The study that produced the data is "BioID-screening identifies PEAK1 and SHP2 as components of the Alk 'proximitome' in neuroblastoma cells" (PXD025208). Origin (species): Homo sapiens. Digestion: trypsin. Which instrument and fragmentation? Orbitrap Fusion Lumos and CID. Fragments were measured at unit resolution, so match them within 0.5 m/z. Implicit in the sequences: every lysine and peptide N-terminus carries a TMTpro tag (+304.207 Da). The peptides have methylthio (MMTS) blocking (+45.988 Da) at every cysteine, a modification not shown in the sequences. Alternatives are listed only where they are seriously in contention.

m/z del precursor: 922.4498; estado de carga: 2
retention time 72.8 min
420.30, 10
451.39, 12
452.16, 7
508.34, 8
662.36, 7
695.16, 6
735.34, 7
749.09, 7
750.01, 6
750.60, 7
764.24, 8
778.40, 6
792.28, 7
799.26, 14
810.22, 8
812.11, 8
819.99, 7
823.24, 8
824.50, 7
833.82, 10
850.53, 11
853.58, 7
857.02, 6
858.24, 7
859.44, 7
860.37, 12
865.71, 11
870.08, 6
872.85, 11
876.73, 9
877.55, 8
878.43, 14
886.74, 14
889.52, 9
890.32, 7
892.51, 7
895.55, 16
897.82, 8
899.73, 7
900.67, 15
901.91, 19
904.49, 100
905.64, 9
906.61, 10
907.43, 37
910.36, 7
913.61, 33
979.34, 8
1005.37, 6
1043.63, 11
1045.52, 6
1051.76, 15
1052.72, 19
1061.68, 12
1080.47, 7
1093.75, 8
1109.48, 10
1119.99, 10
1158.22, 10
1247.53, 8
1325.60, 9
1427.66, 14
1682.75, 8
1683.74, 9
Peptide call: DVTDDESFVDELR, 0.90
PTMs: only the fixed ones
Calculated mass: 1842.8808 Da
Explained intensity: 16%
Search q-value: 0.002
Source protein: Sorting nexin-14 (SNX14, Q9Y5W7)
Species: Homo sapiens
Observed mass: 1842.885 Da
Order taken from the database: T3-D4, F8-D10, E11-R13
Peak assignments:
- p-H2O²⁺, 913.61
- b10, 1427.66
- y7, 865.71
- b5, 850.53
- b1, 420.30
- y9, 1109.48
- y11, 1325.60
- b6, 979.34
- b4, 735.34
- y6, 778.40